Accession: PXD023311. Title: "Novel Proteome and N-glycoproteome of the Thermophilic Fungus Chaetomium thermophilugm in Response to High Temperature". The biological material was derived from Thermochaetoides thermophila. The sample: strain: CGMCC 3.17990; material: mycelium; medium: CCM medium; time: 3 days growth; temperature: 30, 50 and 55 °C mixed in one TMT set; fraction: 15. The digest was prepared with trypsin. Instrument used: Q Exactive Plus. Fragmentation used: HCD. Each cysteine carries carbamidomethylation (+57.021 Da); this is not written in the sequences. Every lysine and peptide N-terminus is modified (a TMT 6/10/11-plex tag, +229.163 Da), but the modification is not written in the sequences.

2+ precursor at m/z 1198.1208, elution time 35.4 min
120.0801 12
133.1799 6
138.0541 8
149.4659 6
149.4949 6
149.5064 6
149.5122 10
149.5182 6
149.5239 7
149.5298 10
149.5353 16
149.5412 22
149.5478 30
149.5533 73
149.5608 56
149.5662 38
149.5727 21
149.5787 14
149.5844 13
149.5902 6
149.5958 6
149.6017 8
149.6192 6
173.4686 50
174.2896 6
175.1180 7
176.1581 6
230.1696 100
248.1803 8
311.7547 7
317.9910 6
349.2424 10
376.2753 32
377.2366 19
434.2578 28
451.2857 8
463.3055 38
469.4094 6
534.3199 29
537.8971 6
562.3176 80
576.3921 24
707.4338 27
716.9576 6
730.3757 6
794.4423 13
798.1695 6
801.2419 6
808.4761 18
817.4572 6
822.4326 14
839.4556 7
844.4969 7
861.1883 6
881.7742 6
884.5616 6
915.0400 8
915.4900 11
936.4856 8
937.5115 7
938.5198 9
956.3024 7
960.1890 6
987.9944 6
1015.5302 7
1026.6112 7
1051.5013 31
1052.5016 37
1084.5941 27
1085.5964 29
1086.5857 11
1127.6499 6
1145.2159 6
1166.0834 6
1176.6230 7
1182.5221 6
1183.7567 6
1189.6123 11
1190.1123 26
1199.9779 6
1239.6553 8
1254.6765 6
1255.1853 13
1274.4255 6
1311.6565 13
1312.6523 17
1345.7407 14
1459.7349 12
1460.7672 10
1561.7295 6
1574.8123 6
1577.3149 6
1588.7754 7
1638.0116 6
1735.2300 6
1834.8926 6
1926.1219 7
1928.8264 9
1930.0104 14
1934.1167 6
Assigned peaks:
| m/z | ion |
|---|---|
| 376.2753 | y1 |
| 463.3055 | y2 |
| 576.3921 | y3 |
| 707.4338 | y4 |
| 808.4761 | y5 |
| 937.5115 | y6 |
| 1084.5941 | y7 |
| 730.3757 | y10++ |
| 377.2366 | b1 |
| 434.2578 | b2 |
| 562.3176 | b3 |
| 822.4326 | b5 |
| 936.4856 | b6 |
| 1051.5013 | b7 |
| 1311.6565 | b9 |
| 349.2424 | a1 |
| 534.3199 | a3 |
| 794.4423 | a5 |
| 1189.6123 | precursor-NH3++ |
| 120.0801 | immonium F |
| 230.1696 | whole tag |
| 1052.5016 | b7 isotope |
| 1085.5964 | y7 isotope |
| 1190.1123 | precursor-NH3++ isotope |
| 1312.6523 | b9 isotope |
Sequences that fit:
1. FGQPYNDFIFETMLSK [0.99]
Modifications: only the fixed ones
Calculated monoisotopic mass: 2394.2336 Da
Precursor error: -2.7 ppm
Cleavages seen: 13 of 15
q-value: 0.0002
Source protein: RNA binding protein (CTHT_0023360, G0S4S5)
Protein positions: 753-768
Precursor neutral mass: 2394.227 Da